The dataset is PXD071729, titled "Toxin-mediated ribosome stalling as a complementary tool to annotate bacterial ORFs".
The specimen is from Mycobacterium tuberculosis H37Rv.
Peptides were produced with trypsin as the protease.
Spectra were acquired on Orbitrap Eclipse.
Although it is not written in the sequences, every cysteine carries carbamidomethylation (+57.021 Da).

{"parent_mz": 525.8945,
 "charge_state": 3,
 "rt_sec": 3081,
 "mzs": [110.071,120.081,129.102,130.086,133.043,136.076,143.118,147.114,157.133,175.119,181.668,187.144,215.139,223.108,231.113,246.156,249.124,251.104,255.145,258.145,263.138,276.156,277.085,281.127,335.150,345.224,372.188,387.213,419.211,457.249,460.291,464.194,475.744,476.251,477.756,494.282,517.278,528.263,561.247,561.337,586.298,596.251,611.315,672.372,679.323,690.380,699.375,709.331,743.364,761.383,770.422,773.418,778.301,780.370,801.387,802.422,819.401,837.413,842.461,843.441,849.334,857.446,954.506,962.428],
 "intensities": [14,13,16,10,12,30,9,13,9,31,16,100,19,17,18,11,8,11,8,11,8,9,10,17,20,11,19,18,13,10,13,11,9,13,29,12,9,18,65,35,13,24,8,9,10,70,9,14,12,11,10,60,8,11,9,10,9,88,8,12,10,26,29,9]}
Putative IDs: {"EFEAHLAGCPECR": "99%"}
Mods: only the fixed ones
Monoisotopic mass: 1574.6606 Da
Precursor error: +0.7 ppm
Share of listed intensity explained: 22%
Cleavages seen: 7 of 12
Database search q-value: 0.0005
Organism: Mycobacterium tuberculosis
Measured neutral mass: 1574.662 Da
Residues the ladder does not order: E1-H5, G8-C9
Ion assignments:
| m/z | ion |
|---|---|
| 110.071 | immonium H |
| 120.081 | immonium F |
| 133.043 | immonium C(cam) |
| 175.119 | y_1 |
| 249.124 | a_2 |
| 281.127 | y_4++ |
| 335.150 | y_2 |
| 464.194 | y_3 |
| 561.247 | y_4 |
| 596.251 | b_5-H2O |
| 709.331 | b_6-H2O |
| 778.301 | y_6 |
| 780.370 | b_7-H2O |
| 849.334 | y_7 |
| 962.428 | y_8 |
Apparently also in the isolation window: TLM[+15.9949]ETTLAR/2 at m/z 526.28, with b_2 215.139, y_2 246.156, y_4 460.291, y_5 561.337, y_6 690.380, y_7 837.413